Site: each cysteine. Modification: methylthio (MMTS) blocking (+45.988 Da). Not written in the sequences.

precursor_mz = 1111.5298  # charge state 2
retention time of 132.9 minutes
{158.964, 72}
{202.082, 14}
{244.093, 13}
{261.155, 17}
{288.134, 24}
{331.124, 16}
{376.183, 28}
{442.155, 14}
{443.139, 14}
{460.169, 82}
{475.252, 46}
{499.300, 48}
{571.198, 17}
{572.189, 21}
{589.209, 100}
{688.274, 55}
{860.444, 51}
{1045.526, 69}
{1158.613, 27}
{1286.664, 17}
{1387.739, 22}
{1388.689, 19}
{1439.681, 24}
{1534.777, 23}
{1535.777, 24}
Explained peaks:
int. SN: 202.082
int. NE: 244.093
y2: 261.155
b3: 331.124
y3: 376.183
b4-H2O: 442.155
b4-NH3: 443.139
b4: 460.169
y4: 475.252
b5-H2O: 571.198
b5-NH3: 572.189
b5: 589.209
b6: 688.274
y8: 860.444
y10: 1045.526
y11: 1158.613
y12: 1286.664
y13: 1387.739
y14: 1534.777
y14 isotope: 1535.777
ID: (ac)-SSNEEVFTQINATANVVDNK (prob. 98%)
Mods: acetylation on the N-terminus; Formula: C93H148N26O37; Calculated mass: 2221.0499 Da; Mass error: -2.2 ppm; Explained intensity: 78%; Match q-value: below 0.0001; Observed mass: 2221.045 Da; Order taken from the database: S1-N3, N11-A12, T13-V16, N19-K20

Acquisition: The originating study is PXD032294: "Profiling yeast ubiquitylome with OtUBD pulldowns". Organism(s): Saccharomyces cerevisiae. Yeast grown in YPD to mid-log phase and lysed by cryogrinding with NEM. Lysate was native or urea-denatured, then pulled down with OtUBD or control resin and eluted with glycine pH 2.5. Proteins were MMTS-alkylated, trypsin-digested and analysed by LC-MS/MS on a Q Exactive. Conditions of this sample: material: whole cell lysate, affinity pulldown eluate; medium: YPD; time: mid-exponential phase. The proteins had been digested by trypsin. Instrument | Q Exactive.